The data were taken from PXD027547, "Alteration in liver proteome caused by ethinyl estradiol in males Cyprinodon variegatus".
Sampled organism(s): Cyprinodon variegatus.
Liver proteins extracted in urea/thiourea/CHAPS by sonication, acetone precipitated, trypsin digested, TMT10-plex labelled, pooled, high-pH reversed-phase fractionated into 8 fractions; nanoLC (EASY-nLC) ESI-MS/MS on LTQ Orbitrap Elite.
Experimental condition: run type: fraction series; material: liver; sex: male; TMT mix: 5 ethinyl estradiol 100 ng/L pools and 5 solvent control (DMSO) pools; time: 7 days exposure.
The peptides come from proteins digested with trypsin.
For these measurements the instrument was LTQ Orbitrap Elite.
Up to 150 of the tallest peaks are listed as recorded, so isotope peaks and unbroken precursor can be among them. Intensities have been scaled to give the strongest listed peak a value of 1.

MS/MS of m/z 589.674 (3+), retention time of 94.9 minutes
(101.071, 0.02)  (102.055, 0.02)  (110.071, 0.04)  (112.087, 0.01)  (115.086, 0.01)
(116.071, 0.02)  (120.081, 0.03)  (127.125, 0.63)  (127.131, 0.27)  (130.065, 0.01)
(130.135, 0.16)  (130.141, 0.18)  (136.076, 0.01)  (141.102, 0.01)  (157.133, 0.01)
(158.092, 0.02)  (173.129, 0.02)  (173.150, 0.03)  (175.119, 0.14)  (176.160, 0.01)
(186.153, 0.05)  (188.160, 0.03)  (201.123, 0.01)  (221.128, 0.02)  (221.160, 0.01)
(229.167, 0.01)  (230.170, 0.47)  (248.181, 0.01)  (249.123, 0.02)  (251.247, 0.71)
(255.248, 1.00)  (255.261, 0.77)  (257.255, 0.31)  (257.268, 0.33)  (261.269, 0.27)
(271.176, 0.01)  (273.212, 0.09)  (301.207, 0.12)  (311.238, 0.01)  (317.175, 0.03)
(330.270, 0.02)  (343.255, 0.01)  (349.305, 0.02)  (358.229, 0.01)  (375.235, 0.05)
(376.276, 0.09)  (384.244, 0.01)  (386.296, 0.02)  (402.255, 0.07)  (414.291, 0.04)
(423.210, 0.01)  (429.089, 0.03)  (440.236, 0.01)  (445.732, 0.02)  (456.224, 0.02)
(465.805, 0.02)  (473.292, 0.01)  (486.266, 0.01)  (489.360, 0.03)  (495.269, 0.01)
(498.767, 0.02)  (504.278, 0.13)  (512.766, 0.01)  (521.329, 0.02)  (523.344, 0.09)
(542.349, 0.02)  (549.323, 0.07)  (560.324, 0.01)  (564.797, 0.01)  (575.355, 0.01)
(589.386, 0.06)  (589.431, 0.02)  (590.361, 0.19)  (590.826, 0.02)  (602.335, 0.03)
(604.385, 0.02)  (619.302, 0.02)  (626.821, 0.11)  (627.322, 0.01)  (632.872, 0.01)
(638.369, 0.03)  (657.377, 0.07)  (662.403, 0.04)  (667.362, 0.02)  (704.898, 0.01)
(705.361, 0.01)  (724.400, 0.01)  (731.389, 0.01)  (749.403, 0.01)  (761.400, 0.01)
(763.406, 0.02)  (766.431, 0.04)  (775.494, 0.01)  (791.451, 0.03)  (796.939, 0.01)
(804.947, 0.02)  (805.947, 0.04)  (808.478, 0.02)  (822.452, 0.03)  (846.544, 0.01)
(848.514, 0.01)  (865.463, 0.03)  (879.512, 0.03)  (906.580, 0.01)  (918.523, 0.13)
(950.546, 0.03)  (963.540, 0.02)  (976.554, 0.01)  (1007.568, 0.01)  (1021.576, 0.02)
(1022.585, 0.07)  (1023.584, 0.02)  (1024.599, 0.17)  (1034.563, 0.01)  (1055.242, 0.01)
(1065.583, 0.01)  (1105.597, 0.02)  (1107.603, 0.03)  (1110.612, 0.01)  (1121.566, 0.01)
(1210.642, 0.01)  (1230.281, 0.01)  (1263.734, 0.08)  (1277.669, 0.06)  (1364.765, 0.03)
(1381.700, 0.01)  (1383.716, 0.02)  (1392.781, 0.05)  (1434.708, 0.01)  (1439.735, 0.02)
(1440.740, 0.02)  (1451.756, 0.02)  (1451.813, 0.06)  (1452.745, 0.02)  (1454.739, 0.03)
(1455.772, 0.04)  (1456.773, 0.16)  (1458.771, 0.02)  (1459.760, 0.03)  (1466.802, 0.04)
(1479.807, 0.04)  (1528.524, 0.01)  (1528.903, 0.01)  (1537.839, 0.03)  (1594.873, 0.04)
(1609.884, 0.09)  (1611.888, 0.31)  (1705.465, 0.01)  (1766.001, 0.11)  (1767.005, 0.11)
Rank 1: (+229.16)-ATFLEK(+229.16)DESIR
ID confidence: 90%
PTMs: a TMT 6/10/11-plex tag on the N-terminus and a TMT 6/10/11-plex tag on K6; Intensity explained: 30%; Cleavages seen: 10 of 10; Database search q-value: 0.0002; Observed mass: 1766.000 Da
Peak labels: 175.119 is y1; 375.235 is y3; 504.278 is y4; 619.302 is y5; 976.554 is y6; 1105.597 is y7; 1466.802 is y10; 301.207 is b1; 402.255 is b2; 549.323 is b3; 662.403 is b4; 791.451 is b5; 1263.734 is b7; 1392.781 is b8; 1479.807 is b9; 158.092 is y1-NH3; 271.176 is y2-NH3; 486.266 is y4-H2O; 384.244 is b2-H2O; 273.212 is a1; 521.329 is a3; 1451.813 is a9; 1767.005 is prec; 102.055 is immonium E; 112.087 is immonium R-NH3; 120.081 is immonium F; 230.170 is cleaved tag; 127.125 is reporter; 127.131 is reporter; 130.135 is reporter; 130.141 is reporter